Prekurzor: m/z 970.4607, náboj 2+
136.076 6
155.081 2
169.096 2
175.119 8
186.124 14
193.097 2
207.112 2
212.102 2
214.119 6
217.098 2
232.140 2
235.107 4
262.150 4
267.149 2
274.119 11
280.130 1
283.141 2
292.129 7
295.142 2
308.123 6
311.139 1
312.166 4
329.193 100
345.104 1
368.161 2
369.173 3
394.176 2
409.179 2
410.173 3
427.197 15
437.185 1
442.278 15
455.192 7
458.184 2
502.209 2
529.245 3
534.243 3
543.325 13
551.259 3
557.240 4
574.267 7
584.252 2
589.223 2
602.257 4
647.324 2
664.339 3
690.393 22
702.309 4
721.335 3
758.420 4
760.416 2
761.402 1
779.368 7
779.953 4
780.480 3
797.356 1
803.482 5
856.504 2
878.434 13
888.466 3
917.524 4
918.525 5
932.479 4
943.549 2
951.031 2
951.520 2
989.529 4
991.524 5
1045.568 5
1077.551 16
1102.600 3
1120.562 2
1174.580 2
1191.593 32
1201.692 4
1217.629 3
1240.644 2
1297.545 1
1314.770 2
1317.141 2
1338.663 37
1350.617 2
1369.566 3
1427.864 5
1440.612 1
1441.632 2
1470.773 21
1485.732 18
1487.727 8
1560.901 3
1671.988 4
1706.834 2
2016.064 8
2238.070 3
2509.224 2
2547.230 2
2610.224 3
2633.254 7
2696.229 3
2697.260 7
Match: FSGYFFNC[+57.0215]NIFTIPGR
Match confidence: 99%
Mods: carbamidomethylation on C8
Molecular formula: C92H126N22O23S
Monoisotopic mass: 1938.9087 Da
Precursor error: -0.9 ppm
Explained intensity: 59%
Cleavages seen: 14 of 15
Precursor neutral mass: 1938.907 Da
Fragment assignments:
136.08 imm. Y
155.08 internal PG
175.12 y1
207.11 a2
217.10 b2-H2O
232.14 y2
235.11 b2
267.15 internal FF-CO
274.12 b3-H2O
292.13 b3
295.14 internal FF
308.12 internal SGY
311.14 internal YF
312.17 y3-NH3
329.19 y3
368.16 internal GYF
427.20 a4
437.19 b4-H2O
442.28 y4
455.19 b4
502.21 internal NC[+57.0215]NI
543.33 y5
574.27 a5
584.25 b5-H2O
602.26 b5
690.39 y6
803.48 y7
917.52 y8
1077.55 y9
1191.59 y10
1338.66 y11
1485.73 y12

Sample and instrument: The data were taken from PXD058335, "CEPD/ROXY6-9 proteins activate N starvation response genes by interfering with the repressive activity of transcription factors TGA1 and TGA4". Sample species: Arabidopsis thaliana. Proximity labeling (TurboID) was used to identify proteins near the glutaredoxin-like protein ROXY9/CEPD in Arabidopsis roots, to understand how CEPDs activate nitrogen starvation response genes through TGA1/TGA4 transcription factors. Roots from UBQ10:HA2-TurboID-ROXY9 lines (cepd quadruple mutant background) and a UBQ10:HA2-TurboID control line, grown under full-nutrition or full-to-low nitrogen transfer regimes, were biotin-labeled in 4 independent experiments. The sample: strain: Col-0; material: root; treatment: biotin 150 µM, 1 h; extract: streptavidin pull-down of biotinylated proteins. The digesting enzyme was trypsin. Instrument = Q Exactive HF. Peaks come from MaxQuant's processed lists, in which most multiply charged fragments are given as 1+.